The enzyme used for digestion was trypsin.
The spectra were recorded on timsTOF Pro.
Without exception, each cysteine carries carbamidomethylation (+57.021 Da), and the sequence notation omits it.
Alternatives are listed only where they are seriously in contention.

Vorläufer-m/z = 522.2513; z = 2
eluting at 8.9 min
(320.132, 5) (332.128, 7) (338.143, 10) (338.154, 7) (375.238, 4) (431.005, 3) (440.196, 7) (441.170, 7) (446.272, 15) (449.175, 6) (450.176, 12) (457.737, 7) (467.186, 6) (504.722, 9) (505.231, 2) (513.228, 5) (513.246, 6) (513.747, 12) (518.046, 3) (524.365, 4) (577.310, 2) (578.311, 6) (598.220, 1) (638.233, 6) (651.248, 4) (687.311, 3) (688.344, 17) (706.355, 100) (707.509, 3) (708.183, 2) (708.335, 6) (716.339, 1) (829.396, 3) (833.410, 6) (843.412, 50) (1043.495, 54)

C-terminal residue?
R = arginine.

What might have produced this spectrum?
EAHEMAVTR
Assignment confidence: 99%

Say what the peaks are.
| m/z | ion |
|---|---|
| 375.238 | y3+ |
| 446.272 | y4+ |
| 577.310 | y5+ |
| 706.355 | y6+ |
| 843.412 | y7+ |
| 338.143 | b3+ |
| 467.186 | b4+ |
| 598.220 | b5+ |
| 688.344 | y6-H2O+ |
| 320.132 | b3-H2O+ |
| 449.175 | b4-H2O+ |
| 651.248 | b6-H2O+ |
| 513.246 | precursor-H2O++ |
| 1043.495 | precursor+ |
| 332.128 | internal-EMA |